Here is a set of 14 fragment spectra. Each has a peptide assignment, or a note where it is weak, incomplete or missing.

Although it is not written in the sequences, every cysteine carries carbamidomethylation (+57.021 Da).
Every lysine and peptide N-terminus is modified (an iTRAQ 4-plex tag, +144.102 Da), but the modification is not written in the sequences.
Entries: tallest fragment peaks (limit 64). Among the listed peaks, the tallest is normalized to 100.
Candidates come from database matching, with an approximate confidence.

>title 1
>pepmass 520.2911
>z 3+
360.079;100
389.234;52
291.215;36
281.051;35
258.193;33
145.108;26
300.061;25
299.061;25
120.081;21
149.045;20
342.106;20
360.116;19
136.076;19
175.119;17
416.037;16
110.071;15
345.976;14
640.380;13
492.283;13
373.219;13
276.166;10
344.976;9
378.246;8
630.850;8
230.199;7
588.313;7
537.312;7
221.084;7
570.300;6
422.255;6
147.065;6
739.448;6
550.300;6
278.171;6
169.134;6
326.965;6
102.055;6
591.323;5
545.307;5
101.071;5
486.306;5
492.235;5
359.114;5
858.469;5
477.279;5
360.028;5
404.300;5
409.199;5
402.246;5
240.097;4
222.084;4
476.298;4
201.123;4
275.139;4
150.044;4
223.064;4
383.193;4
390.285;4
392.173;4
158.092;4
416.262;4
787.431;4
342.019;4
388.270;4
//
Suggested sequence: LENSLAELEQLR (prob. 0.90)
Ion assignments: 258.193 b1; 145.108 cleaved tag; 175.119 y1; 640.380 y5-H2O; 230.199 a1; 588.313 b4; 570.300 b4-H2O; 102.055 imm E; 545.307 y4; 101.071 imm Q; 858.469 y7; 477.279 y8-H2O^2+; 158.092 y1-NH3; 416.262 y3; 787.431 y6

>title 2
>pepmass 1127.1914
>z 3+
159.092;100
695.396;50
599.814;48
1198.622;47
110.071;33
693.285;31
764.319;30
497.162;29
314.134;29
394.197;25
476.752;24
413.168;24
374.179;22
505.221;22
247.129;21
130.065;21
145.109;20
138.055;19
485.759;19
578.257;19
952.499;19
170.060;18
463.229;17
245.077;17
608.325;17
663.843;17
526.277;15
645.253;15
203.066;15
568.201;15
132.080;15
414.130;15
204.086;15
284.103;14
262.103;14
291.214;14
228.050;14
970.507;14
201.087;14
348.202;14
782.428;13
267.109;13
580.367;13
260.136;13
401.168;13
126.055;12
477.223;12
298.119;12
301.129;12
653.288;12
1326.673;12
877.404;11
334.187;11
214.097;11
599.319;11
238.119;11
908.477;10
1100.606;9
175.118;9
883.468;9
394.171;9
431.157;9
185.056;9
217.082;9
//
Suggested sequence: YKDSTSLDQSPTDIPVHEDDALSEWNE (prob. 0.90)
Ion assignments: 159.092 imm W; 695.396 b3; 599.814 b8^2+; 1198.622 b8; 110.071 imm H; 693.285 int(PVHEDD); 497.162 int(HEDD); 314.134 int(PTD); 476.752 b6-H2O^2+; 145.109 cleaved tag; 485.759 b6^2+; 578.257 int(PVHED); 952.499 b6-H2O; 463.229 int(PVHE); 245.077 y2-NH3; 663.843 b9^2+; 262.103 y2; 970.507 b6; 348.202 b3^2+; 782.428 b4; 580.367 b2; 401.168 int(SPTD); 1326.673 b9; 334.187 int(PVH); 883.468 b5; 431.157 y3-NH3

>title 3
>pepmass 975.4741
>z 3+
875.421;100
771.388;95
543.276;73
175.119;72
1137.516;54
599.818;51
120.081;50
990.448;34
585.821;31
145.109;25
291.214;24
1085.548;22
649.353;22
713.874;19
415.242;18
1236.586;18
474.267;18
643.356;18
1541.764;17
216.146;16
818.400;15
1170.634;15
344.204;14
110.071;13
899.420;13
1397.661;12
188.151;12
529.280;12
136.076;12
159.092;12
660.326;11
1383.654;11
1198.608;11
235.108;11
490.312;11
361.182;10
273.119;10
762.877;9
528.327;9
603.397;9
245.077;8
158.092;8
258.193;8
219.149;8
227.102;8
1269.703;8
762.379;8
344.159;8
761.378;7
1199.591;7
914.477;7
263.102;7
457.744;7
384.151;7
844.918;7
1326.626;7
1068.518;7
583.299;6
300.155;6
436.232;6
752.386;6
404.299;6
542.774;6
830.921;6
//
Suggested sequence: AQALDRDGNLVEDFVFDGGTGEIADR (prob. 0.99)
Ion assignments: 875.421 y9; 771.388 b13^2+; 543.276 b9^2+; 175.119 y1; 1137.516 y11; 599.818 b10^2+; 120.081 imm F; 990.448 y10; 145.109 cleaved tag; 1085.548 b9; 649.353 b11^2+; 713.874 b12^2+; 415.242 b3; 1236.586 y12; 474.267 y4; 643.356 b5; 1541.764 b13; 216.146 b1; 818.400 y8; 344.204 b2; 188.151 a1; 660.326 y6; 1383.654 y13; 235.108 int(DF-CO); 361.182 y3; 273.119 y2-NH3; 762.877 b13-NH3^2+; 528.327 b4; 245.077 int(ED); 158.092 y1-NH3; 762.379 b13-H2O^2+; 344.159 y3-NH3; 761.378 y7; 914.477 b7; 263.102 int(DF); 457.744 b7^2+; 844.918 b14^2+; 1068.518 b9-NH3; 300.155 int(ALD)

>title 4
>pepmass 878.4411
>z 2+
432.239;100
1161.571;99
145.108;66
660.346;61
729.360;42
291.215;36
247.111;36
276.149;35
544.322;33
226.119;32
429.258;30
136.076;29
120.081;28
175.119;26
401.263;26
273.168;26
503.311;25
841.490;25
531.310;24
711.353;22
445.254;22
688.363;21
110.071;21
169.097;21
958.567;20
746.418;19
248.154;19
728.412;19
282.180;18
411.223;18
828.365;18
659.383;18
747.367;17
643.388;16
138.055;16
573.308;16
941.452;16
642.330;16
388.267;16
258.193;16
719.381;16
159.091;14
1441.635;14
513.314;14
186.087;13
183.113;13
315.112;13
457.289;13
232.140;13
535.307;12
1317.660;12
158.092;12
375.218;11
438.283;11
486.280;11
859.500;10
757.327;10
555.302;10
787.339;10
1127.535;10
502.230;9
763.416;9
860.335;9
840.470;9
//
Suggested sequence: MVGVPAAFDM[Oxidation]MLTGR (prob. 0.45); alternatively MVGVPAAFDMM[Oxidation]LTGR (prob. 0.45)
Same sequence; the site is what is uncertain.
Ion assignments under the best match: 432.239 b3; 1161.571 y11-CH4SO; 145.108 cleaved tag; 660.346 y6-CH4SO; 276.149 b1; 120.081 imm F; 175.119 y1; 503.311 a4; 531.310 b4; 248.154 a1; 232.140 y2; 1317.660 y13-CH4SO; 158.092 y1-NH3; 375.218 b2; 502.230 int(PAAFD)

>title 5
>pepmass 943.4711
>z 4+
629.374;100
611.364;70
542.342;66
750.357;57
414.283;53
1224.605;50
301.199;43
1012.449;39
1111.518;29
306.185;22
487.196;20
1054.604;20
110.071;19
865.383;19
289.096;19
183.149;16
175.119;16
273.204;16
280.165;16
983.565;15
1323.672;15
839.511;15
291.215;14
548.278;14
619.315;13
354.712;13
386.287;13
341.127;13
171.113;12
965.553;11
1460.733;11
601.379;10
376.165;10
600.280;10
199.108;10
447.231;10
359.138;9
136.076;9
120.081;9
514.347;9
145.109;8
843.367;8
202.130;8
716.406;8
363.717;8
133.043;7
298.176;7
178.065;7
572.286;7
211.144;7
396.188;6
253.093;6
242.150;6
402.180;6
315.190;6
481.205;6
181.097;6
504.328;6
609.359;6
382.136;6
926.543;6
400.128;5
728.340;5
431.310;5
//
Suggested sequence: GVIQSPISGAPTCQLQDAVEDHVLVFDMATGNTR (prob. 0.99)
Ion assignments: 629.374 b5; 611.364 b5-H2O; 542.342 b4; 750.357 y7; 414.283 b3; 1224.605 y11; 301.199 b2; 1012.449 y9; 1111.518 y10; 487.196 int(PTCQ); 1054.604 b10; 110.071 imm H; 865.383 y8; 289.096 int(CQ); 183.149 int(PI-CO); 175.119 y1; 273.204 a2; 280.165 int(SPI-H2O); 983.565 b9; 1323.672 y12; 839.511 b7; 548.278 y5; 619.315 y6; 386.287 a3; 341.127 int(PTC-H2O); 171.113 int(AV); 965.553 b9-H2O; 1460.733 y13; 601.379 a5; 600.280 int(PTCQL); 199.108 int(PT); 447.231 y4; 359.138 int(PTC); 120.081 imm F; 514.347 a4; 145.109 cleaved tag; 202.130 b1; 133.043 imm C(cam); 298.176 int(SPI); 211.144 int(PI); 253.093 int(DH); 242.150 int(IQ); 402.180 int(CQL); 481.205 int(VEDH); 181.097 int(PT-H2O); 382.136 int(EDH); 926.543 b8; 728.340 int(PTCQLQ)

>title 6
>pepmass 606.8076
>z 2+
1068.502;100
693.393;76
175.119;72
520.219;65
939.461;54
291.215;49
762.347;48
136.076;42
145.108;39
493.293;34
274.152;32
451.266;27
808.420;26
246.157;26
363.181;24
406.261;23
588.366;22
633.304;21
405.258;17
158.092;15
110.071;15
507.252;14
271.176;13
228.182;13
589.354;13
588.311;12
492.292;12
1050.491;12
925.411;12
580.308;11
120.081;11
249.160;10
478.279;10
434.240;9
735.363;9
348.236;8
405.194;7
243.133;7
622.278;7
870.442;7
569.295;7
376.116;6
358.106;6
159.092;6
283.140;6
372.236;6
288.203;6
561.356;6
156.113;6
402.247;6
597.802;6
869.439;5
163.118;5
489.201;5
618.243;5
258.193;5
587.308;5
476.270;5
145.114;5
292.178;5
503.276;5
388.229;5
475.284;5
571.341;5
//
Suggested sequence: EMDIEYIR (prob. 0.99)
Ion assignments: 693.393 y5; 175.119 y1; 520.219 b3; 939.461 y7; 762.347 b5; 136.076 imm Y; 145.108 cleaved tag; 274.152 b1; 451.266 y3; 808.420 y6; 246.157 a1; 633.304 b4; 158.092 y1-NH3; 271.176 y2-NH3; 925.411 b6; 580.308 y4; 434.240 y3-NH3; 405.194 b2; 243.133 int(IE); 288.203 y2; 597.802 precursor-H2O^2+; 489.201 int(MDIE)

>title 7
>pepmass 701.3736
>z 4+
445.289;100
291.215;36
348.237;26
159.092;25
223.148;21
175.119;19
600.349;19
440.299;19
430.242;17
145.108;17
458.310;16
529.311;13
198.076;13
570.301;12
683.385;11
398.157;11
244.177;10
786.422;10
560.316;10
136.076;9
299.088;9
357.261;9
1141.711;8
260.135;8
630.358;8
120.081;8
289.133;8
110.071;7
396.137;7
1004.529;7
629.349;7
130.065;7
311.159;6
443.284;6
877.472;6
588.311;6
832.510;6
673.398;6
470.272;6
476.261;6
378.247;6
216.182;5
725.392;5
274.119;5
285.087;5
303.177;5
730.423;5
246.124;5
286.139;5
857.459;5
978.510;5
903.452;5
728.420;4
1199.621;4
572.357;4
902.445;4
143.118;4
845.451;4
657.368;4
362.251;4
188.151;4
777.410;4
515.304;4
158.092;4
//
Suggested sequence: VLTPTQVM[Oxidation]NRPSSISWDGLDPGK (prob. 0.99)
Ion assignments: 445.289 y3; 291.215 y1; 348.237 y2; 159.092 imm W; 223.148 y3^2+; 440.299 b3-H2O; 145.108 cleaved tag; 458.310 b3; 244.177 b1; 786.422 b13^2+; 560.316 y4; 357.261 b2; 877.472 b15-H2O^2+; 673.398 y5; 216.182 a1; 274.119 int(SW); 730.423 y6; 246.124 int(SW-CO); 286.139 int(DGL); 845.451 y7; 777.410 b13-H2O^2+

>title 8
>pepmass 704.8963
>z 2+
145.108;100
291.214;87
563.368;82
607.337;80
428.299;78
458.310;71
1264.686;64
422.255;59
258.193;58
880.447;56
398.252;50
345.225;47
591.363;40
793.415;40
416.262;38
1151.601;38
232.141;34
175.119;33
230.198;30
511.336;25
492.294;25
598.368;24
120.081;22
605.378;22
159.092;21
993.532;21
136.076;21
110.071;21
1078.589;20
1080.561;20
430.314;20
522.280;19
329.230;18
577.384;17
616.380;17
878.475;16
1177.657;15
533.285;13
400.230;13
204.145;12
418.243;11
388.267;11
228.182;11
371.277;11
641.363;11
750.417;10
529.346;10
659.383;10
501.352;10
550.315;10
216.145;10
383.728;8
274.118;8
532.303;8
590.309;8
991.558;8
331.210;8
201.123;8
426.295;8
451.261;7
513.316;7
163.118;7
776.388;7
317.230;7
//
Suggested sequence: IASLSWGQMK (prob. 0.99)
Ion assignments: 145.108 cleaved tag; 291.214 y1; 607.337 y4; 422.255 y2; 258.193 b1; 880.447 y6; 398.252 b3-H2O; 793.415 y5; 416.262 b3; 1151.601 y9; 230.198 a1; 511.336 b4-H2O; 598.368 b5-H2O; 159.092 imm W; 993.532 y7; 1080.561 y8; 329.230 b2; 616.380 b5; 533.285 y3-NH3; 388.267 a3; 529.346 b4; 501.352 a4; 550.315 y3; 274.118 int(SW); 532.303 y3-H2O; 590.309 y4-NH3; 201.123 int(SL); 776.388 y5-NH3

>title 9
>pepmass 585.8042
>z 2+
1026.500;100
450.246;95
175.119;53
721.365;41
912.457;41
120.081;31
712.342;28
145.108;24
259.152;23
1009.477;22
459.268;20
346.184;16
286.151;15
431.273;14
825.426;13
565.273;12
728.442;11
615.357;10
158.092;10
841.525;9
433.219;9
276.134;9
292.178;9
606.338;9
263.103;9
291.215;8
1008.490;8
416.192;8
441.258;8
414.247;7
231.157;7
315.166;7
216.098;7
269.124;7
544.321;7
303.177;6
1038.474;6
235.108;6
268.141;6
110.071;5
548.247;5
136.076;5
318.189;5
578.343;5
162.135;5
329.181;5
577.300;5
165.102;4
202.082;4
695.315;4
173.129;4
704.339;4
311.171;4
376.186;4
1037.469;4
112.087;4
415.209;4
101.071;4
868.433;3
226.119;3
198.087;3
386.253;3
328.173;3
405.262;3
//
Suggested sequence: NSLFDFQR (prob. 0.99)
Ion assignments: 450.246 y3; 175.119 y1; 721.365 b5; 912.457 y7; 120.081 imm F; 712.342 y5; 145.108 cleaved tag; 259.152 b1; 459.268 b3; 346.184 b2; 286.151 y2-NH3; 431.273 a3; 825.426 y6; 565.273 y4; 158.092 y1-NH3; 433.219 y3-NH3; 276.134 int(FQ); 606.338 b4; 263.103 int(FD); 441.258 b3-H2O; 231.157 a1; 303.177 y2; 235.108 int(FD-CO); 548.247 y4-NH3; 318.189 a2; 578.343 a4; 695.315 y5-NH3; 704.339 b5-NH3; 376.186 int(LFD); 112.087 imm R-NH3; 101.071 imm Q; 868.433 b6; 328.173 b2-H2O

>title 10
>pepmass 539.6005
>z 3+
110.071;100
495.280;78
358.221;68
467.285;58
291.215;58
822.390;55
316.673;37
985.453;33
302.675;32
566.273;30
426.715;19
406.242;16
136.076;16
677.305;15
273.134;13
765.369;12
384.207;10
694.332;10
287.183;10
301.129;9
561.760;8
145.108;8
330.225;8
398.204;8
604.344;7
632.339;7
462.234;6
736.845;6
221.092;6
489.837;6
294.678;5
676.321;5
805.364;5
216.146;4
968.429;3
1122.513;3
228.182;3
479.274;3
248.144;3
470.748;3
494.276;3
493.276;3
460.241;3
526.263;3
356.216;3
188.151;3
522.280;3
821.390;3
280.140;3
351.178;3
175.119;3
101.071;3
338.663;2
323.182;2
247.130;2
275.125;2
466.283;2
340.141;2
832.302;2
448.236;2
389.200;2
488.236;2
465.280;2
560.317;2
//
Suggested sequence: AAAHHYGAQCDK (prob. 0.99)
Ion assignments: 110.071 imm H; 495.280 b4; 358.221 b3; 467.285 a4; 291.215 y1; 822.390 y6; 316.673 b5^2+; 985.453 y7; 566.273 y3; 426.715 b7^2+; 406.242 y2; 136.076 imm Y; 677.305 y4-NH3; 273.134 int(HY-CO); 765.369 y5; 694.332 y4; 287.183 b2; 301.129 int(HY); 561.760 y8^2+; 145.108 cleaved tag; 330.225 a3; 398.204 b6^2+; 604.344 a5; 632.339 b5; 462.234 b8^2+; 221.092 int(YG); 676.321 y4-H2O; 805.364 y6-NH3; 216.146 b1; 968.429 y7-NH3; 1122.513 y8; 248.144 b4^2+; 526.263 b9^2+; 188.151 a1; 280.140 int(AAH); 101.071 imm Q; 338.663 y4-H2O^2+; 275.125 y3-NH3^2+; 389.200 b6-H2O^2+

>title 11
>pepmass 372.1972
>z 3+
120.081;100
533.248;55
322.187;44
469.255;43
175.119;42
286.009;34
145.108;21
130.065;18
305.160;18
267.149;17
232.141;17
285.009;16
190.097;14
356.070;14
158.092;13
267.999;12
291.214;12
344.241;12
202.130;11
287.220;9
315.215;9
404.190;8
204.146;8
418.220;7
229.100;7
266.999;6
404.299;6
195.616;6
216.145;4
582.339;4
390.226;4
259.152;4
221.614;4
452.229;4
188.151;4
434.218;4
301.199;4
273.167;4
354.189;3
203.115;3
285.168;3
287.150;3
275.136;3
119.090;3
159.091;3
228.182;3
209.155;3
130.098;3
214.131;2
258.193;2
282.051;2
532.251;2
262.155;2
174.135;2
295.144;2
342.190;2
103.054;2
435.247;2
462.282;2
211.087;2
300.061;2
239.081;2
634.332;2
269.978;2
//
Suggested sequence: SWDIFFR (prob. 0.99)
Ion assignments: 120.081 imm F; 533.248 b3; 322.187 y2; 469.255 y3; 175.119 y1; 145.108 cleaved tag; 305.160 y2-NH3; 267.149 int(FF-CO); 232.141 b1; 158.092 y1-NH3; 204.146 a1; 418.220 b2; 582.339 y4; 390.226 a2; 452.229 y3-NH3; 159.091 imm W; 295.144 int(FF)

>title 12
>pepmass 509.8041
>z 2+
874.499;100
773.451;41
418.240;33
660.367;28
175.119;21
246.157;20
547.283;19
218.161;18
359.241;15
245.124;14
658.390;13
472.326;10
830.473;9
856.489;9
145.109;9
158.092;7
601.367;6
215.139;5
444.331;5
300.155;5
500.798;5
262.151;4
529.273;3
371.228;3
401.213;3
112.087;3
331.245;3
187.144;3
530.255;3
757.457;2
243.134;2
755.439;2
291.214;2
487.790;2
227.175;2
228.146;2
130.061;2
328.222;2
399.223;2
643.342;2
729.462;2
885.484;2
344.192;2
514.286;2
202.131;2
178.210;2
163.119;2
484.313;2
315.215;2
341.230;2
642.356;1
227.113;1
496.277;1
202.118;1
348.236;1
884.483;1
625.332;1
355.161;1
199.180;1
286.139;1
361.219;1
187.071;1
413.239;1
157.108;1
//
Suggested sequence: TLLEGVSR (prob. 0.99)
Ion assignments: 773.451 y7; 418.240 y4; 660.367 y6; 175.119 y1; 246.157 b1; 547.283 y5; 218.161 a1; 359.241 b2; 245.124 y2-NH3; 658.390 b5; 472.326 b3; 145.109 cleaved tag; 158.092 y1-NH3; 601.367 b4; 215.139 int(LE-CO); 444.331 a3; 300.155 int(LEG); 500.798 precursor-H2O^2+; 262.151 y2; 529.273 y5-H2O; 401.213 y4-NH3; 112.087 imm R-NH3; 331.245 a2; 530.255 y5-NH3; 757.457 b6; 243.134 int(LE); 755.439 y7-H2O; 227.175 int(LL); 399.223 int(LEGV); 643.342 y6-NH3; 729.462 a6; 344.192 y3-NH3; 341.230 b2-H2O; 642.356 y6-H2O; 199.180 int(LL-CO); 286.139 int(EGV); 361.219 y3; 187.071 int(EG); 413.239 int(LLEG); 157.108 y1-H2O

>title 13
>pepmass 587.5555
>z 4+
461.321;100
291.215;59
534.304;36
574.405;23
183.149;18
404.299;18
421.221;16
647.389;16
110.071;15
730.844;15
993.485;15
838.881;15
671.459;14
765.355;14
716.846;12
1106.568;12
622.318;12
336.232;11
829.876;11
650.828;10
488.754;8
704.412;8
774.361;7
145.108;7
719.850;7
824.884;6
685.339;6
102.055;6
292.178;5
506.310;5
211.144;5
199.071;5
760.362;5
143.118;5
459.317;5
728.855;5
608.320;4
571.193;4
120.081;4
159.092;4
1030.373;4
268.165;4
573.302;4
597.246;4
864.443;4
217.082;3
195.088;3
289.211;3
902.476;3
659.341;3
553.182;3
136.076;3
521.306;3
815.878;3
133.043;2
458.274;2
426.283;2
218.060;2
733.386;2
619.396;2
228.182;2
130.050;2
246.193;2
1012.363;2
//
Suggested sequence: FELLGCELHGCSEPLGLK (prob. 0.99)
Ion assignments: 461.321 y3; 291.215 y1; 534.304 b3; 574.405 y4; 183.149 int(PL-CO); 404.299 y2; 421.221 b2; 647.389 b4; 110.071 imm H; 730.844 b11^2+; 993.485 b7; 838.881 b13^2+; 671.459 y5; 765.355 b12-H2O^2+; 1106.568 b8; 622.318 b9^2+; 336.232 y5^2+; 829.876 b13-H2O^2+; 650.828 b10^2+; 704.412 b5; 774.361 b12^2+; 145.108 cleaved tag; 102.055 imm E; 292.178 b1; 506.310 a3; 211.144 int(PL); 199.071 int(SE-H2O); 120.081 imm F; 268.165 int(PLG); 864.443 b6; 217.082 int(SE); 195.088 int(HG); 133.043 imm C(cam); 218.060 int(GC); 733.386 y12-H2O^2+; 619.396 a4

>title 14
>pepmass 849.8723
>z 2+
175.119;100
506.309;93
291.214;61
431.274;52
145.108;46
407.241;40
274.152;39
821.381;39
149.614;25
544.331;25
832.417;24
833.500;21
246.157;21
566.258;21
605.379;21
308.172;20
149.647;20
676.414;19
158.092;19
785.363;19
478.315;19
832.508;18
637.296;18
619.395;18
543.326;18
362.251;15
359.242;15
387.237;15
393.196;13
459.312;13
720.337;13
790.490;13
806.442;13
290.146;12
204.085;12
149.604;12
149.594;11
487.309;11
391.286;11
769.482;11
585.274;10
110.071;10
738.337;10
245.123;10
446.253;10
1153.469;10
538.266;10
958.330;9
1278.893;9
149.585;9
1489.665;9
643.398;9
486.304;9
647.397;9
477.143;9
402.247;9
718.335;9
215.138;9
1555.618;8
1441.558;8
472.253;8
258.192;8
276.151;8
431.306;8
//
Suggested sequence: LQCCGDGELEMSR (prob. 0.90)
Ion assignments: 175.119 y1; 145.108 cleaved tag; 821.381 y7; 158.092 y1-NH3; 393.196 y3; 245.123 y2-NH3; 1153.469 y10; 1441.558 y12; 258.192 b1

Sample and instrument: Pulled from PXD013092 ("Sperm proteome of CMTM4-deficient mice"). Sample from Mus musculus. Sample conditions: material: sperm; itraq mix: Cmtm4 knockout and wild type. Enzyme used for proteolysis: trypsin. Acquisition instrument: Q Exactive.